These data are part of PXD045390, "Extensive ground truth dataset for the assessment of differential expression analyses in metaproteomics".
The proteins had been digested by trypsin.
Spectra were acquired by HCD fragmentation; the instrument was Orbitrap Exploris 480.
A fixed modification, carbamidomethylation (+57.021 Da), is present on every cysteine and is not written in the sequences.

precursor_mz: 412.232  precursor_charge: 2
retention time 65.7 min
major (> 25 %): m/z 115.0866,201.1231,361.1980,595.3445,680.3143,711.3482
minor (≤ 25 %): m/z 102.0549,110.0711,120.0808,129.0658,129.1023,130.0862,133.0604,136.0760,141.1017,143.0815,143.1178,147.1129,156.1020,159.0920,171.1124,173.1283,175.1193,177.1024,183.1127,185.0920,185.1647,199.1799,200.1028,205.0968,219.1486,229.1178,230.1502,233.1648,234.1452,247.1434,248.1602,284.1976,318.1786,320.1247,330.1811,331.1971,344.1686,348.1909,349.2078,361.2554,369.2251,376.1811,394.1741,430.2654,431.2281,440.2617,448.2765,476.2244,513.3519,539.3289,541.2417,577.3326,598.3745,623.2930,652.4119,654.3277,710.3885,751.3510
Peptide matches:
1) DIFVTTK, 98%
PTMs: none
Formula: C38H62N8O12
Share of listed intensity explained: 46%
Bonds covered: 5 of 6
Measured neutral mass: 822.449 Da
Residues the ladder does not order: D1-I2
Labelled peaks: 201.1231 is a(2); 595.3445 is y(5); 120.0808 is immonium F; 349.2078 is y(3); 448.2765 is y(4); 229.1178 is b(2); 248.1602 is y(2); 147.1129 is y(1); 129.1023 is y(1)-H2O; 219.1486 is FV-CO internal; 247.1434 is FV internal; 130.0862 is y(1)-NH3; 577.3326 is y(5)-H2O; 230.1502 is y(2)-H2O; 348.1909 is a(3); 331.1971 is y(3)-H2O; 430.2654 is y(4)-H2O
Likely interfering peptide: AAGFDWR [z=2] - 143.0815 is b(2); 175.1193 is y(1); 200.1028 is b(3); 361.1980 is y(2); 476.2244 is y(3); 623.2930 is y(4); 680.3143 is y(5); 751.3510 is y(6)